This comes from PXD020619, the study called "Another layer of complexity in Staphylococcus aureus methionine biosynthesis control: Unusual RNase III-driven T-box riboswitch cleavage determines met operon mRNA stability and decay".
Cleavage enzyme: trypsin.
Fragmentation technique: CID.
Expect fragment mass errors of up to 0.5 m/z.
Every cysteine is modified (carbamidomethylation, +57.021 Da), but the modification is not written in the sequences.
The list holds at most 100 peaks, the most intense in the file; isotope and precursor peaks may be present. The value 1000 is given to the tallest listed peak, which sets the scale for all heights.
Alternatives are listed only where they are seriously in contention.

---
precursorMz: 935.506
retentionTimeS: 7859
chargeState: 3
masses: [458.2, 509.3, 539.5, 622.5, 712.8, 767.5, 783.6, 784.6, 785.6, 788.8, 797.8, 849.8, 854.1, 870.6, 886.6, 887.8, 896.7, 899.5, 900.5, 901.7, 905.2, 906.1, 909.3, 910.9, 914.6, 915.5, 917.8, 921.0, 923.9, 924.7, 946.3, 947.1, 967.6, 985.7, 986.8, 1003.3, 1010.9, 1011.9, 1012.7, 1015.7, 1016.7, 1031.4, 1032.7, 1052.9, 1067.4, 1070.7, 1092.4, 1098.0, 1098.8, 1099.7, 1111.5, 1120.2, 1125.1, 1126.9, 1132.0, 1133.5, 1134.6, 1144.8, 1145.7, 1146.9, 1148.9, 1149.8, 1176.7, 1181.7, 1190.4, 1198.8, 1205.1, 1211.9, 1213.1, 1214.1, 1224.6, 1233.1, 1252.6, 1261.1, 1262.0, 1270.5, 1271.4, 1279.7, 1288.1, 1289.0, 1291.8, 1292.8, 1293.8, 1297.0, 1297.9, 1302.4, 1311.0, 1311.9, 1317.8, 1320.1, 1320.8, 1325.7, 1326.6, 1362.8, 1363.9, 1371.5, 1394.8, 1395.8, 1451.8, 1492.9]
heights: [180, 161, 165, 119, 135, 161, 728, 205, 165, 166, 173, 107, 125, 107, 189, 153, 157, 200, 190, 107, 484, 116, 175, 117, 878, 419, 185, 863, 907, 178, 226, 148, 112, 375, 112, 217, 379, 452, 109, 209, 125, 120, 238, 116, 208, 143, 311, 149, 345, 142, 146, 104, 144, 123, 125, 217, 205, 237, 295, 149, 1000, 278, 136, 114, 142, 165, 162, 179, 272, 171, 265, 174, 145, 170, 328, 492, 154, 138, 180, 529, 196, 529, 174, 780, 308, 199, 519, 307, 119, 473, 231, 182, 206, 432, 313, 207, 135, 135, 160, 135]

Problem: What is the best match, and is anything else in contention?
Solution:
- R(+10.01)VNELYEALLNVGCITR(+10.01)PFPTGVR(+10.01) 99%

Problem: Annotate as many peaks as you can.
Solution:
- 509.3: b4
- 539.5: y5
- 622.5: b5
- 783.6: y7
- 784.6: y7 iso1
- 797.8: y14²⁺
- 854.1: y15²⁺
- 910.9: y16²⁺
- 914.6: b7
- 915.5: b7 iso1
- 946.3: y17²⁺
- 967.6: b8-H2O
- 985.7: b8
- 986.8: b8 iso1
- 1010.9: y18²⁺
- 1011.9: b17²⁺
- 1032.7: y9-H2O
- 1092.4: y19²⁺
- 1098.8: b9
- 1099.7: b9 iso1
- 1148.9: y20²⁺
- 1211.9: b10
- 1233.1: b21²⁺
- 1270.5: y22²⁺
- 1311.0: b23²⁺
- 1320.1: y23²⁺

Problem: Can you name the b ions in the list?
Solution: b4, b5, b7, b8, b9, b10, b17, b21 and b23.